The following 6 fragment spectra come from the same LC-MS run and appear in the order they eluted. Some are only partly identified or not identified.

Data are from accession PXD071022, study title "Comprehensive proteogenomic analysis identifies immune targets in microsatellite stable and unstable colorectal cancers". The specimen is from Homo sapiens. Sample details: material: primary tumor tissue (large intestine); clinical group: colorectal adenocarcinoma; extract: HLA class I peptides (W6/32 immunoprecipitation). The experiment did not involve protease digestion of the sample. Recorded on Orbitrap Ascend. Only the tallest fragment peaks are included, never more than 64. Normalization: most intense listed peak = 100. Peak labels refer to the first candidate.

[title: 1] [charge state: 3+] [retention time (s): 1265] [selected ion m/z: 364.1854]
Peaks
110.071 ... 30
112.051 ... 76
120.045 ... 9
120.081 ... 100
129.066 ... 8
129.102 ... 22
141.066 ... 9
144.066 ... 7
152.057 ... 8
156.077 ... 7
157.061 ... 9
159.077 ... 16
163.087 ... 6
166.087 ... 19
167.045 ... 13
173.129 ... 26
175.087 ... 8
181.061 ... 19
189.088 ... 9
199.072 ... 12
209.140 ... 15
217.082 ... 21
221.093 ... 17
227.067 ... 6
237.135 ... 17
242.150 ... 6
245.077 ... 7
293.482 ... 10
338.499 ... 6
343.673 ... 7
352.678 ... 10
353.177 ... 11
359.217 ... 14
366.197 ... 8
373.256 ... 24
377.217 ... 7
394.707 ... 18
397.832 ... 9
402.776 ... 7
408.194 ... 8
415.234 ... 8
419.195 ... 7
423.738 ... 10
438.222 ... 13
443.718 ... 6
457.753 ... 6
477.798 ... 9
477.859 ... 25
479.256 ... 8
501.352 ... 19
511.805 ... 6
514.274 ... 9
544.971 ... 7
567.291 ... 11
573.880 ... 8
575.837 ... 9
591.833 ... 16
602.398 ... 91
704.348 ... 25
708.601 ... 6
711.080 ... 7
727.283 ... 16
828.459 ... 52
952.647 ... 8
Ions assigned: 217.082: a2 | 227.067: b2-H2O | 245.077: b2 | 359.217: y6²⁺ | 373.256: y3 | 423.738: y7²⁺ | 479.256: y8-H2O²⁺ | 501.352: y4 | 602.398: y5 | 828.459: y7-H2O
Assignment: DEEDTKRVV (almost certain, 98%)
Precursor mass error: +3.8 ppm | Intensity explained: 25% | Observed mass: 1089.534 Da | Residues whose order the peaks leave open: D1-E2, R7-V9

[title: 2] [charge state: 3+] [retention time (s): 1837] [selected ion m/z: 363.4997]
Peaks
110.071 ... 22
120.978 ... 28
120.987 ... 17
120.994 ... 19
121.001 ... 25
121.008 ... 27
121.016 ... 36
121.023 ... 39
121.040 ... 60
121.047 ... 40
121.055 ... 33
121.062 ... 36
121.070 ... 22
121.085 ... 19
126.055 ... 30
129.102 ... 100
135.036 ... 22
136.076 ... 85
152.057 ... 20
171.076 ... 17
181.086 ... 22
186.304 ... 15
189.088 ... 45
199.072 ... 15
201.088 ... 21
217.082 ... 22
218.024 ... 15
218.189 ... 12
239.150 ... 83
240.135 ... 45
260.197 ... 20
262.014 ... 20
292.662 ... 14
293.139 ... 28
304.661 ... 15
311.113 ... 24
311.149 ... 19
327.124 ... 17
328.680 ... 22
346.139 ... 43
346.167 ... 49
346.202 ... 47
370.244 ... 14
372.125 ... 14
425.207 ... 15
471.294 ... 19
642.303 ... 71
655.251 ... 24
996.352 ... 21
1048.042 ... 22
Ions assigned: no assignments
Assignment: unknown
Observed mass: 1087.477 Da

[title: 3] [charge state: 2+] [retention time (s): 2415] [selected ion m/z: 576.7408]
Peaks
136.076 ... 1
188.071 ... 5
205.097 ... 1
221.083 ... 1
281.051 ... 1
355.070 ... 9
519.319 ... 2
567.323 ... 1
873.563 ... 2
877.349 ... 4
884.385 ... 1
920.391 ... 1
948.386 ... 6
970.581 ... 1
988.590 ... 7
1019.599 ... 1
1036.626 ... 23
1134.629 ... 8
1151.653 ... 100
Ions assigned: 205.097: y1 | 877.349: b8 | 884.385: b9-CH4SO | 920.391: a9 | 948.386: b9
Assignment: DARDTNM[Oxidation]GAW (about even, 60%)
Observed mass: 1151.467 Da

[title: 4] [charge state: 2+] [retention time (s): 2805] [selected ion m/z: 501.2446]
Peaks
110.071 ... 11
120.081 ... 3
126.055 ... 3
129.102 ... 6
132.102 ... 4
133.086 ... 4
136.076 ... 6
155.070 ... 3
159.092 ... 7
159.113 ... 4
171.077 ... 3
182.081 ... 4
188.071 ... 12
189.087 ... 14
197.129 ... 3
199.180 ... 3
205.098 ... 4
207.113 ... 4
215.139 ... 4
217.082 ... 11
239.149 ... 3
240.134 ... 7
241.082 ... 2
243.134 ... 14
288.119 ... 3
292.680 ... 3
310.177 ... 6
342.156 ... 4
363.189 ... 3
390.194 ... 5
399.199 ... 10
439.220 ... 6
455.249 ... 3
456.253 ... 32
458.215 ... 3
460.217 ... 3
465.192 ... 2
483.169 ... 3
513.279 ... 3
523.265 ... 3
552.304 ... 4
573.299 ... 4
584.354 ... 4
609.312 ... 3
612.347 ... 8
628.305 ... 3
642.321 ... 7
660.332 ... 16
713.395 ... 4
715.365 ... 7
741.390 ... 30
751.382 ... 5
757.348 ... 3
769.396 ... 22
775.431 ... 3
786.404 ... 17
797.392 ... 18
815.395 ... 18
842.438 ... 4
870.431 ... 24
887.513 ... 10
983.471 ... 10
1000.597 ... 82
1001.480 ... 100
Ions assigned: 110.071: imm H | 159.092: imm W | 171.077: b2-H2O | 189.087: b2 | 205.098: y1 | 342.156: y2 | 390.194: b7-H2O²⁺ | 399.199: b7²⁺ | 460.217: b4 | 573.299: b5 | 642.321: b6-H2O | 660.332: b6 | 769.396: a7 | 797.392: b7 | 1001.480: prec
Assignment: TSRDLSHW (highly likely, 90%)
Precursor mass error: +2.0 ppm | Intensity explained: 36% | Source protein: Beta-1-syntrophin (SNTB1, Q13884) | Residues: 417-424 | Observed mass: 1000.475 Da | Residues whose order the peaks leave open: T1-S2, R3-D4

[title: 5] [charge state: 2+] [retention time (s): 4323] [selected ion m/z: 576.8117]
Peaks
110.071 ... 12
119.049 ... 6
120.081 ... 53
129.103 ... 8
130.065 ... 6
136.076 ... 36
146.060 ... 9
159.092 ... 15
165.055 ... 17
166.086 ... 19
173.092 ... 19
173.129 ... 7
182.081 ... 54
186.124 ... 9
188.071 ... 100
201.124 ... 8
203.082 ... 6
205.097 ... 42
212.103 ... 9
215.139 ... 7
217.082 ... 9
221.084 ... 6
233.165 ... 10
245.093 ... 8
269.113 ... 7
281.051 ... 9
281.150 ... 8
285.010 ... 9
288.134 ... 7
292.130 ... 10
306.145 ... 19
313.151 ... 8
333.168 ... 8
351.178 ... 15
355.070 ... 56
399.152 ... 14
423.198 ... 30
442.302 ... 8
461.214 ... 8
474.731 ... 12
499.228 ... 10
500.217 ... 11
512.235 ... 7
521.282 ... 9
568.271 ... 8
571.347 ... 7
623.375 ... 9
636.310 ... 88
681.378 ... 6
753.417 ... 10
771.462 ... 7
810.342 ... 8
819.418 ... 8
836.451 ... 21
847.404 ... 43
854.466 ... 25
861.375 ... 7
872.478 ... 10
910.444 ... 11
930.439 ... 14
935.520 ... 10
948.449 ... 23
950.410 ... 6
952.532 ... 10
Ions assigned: 136.076: imm Y | 173.092: a2 | 182.081: y1 | 281.150: y2 | 399.152: b4-H2O | 512.235: b5-H2O | 623.375: y5 | 753.417: b7-H2O | 854.466: b8-H2O | 872.478: b8 | 935.520: y8-NH3 | 952.532: y8
Assignment: EATDIKITVY (highly likely, 90%)
Precursor mass error: +1.3 ppm | Intensity explained: 20% | Source protein: ADP-ribose glycohydrolase OARD1 (OARD1, Q9Y530) | Residues: 141-150 | Observed mass: 1151.609 Da | Residues whose order the peaks leave open: E1-A2, T3-I5, K6-T8
Likely also present: NVHGLDPNTW (2+, m/z 576.78): 205.097: y1 | 306.145: y2 | 351.178: b3 | 521.282: b5 | 636.310: b6 | 847.404: b8 | 948.449: b9

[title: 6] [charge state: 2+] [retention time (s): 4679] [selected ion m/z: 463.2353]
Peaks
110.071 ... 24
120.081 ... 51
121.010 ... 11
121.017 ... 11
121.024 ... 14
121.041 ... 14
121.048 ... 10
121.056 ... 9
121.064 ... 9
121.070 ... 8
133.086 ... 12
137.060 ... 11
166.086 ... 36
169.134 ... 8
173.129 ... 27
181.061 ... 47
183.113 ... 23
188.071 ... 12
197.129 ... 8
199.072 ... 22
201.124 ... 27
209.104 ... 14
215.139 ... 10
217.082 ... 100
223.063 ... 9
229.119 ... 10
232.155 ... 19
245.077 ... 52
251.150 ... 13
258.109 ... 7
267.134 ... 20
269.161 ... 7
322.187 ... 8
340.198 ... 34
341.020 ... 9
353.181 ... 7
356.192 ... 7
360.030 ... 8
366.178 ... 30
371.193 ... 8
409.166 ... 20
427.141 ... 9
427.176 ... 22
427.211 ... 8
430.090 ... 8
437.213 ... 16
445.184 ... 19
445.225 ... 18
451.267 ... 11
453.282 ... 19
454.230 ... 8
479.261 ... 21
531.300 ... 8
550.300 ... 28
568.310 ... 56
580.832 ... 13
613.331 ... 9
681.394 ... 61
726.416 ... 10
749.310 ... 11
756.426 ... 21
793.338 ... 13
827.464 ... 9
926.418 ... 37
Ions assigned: 110.071: imm H | 217.082: a2 | 245.077: b2 | 322.187: y3-H2O | 340.198: y3 | 366.178: int. DLH | 437.213: int. DLHA | 453.282: y4 | 454.230: prec-H2O²⁺ | 479.261: int. IDLH | 550.300: y5-H2O | 568.310: y5 | 681.394: y6
Assignment: DEIDLHAL (highly likely, 85%)
Precursor mass error: +0.8 ppm | Intensity explained: 37% | Source protein: Exopolyphosphatase PRUNE1 (PRUNE1, Q86TP1) | Residues: 87-94 | Observed mass: 924.456 Da | Residues whose order the peaks leave open: D1-E2, H6-L8